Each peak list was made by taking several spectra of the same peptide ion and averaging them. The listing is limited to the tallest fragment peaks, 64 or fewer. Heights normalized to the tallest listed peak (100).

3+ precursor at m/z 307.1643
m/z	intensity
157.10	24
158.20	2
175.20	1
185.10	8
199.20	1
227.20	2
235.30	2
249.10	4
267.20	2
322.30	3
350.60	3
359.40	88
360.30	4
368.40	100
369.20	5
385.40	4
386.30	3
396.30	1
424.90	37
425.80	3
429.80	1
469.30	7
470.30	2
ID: AIEHFFR
ID confidence: confident
Chemical formula: C44H62N12O10; Theoretical neutral mass: 918.4712 Da; Share of listed intensity explained: 88%; Protein: Sensor protein KdpD (kdpD, P21865); Protein's organism: Escherichia coli
Peak identities: a2 or y1-H2O (157.10), b2 (185.10), y2 (322.30), y5-H2O++ (359.40), y5++ (368.40), y6++ (424.90), y3 (469.30), y3 isotope (470.30)

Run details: Sample origin: Escherichia coli. Fragmentation | CID. Fragment masses are of low resolution, good to about 0.5 m/z.